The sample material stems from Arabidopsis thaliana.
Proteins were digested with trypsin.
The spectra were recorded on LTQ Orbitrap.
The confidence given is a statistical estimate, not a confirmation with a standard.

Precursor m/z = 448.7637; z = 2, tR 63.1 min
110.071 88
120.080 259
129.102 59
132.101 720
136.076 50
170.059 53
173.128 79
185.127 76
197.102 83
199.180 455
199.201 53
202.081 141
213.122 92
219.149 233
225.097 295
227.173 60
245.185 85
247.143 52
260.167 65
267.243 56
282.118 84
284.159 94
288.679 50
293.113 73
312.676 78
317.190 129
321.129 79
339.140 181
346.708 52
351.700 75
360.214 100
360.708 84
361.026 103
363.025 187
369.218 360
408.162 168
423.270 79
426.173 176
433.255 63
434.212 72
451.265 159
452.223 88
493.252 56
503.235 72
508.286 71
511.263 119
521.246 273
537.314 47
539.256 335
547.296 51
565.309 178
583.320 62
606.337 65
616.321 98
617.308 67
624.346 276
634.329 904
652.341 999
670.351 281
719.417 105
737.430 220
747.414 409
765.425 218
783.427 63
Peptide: LISHGGSLL (confidence 0.99)
Formula: C40H69N11O12
Theoretical neutral mass: 895.5127 Da
Precursor mass error: +0.1 ppm
Backbone bonds with an ion: 8 of 8
Observed mass: 895.513 Da
Termini: one end was not made by the enzyme
Order not fixed by the main ion series: none
Ion assignments: 132.10 (y1), 245.19 (y2), 583.32 (y6), 670.35 (y7), 783.43 (y8), 227.17 (b2), 451.27 (b4), 508.29 (b5), 565.31 (b6), 652.34 (b7), 765.43 (b8), 433.26 (b4-H2O), 547.30 (b6-H2O), 634.33 (b7-H2O), 747.41 (b8-H2O), 199.18 (a2), 423.27 (a4), 537.31 (a6), 624.35 (a7), 737.43 (a8), 197.10 (int(SH-CO)), 202.08 (int(GGS)), 225.10 (int(SH)), 282.12 (int(SHG)), 339.14 (int(SHGG)), 110.07 (imm. H)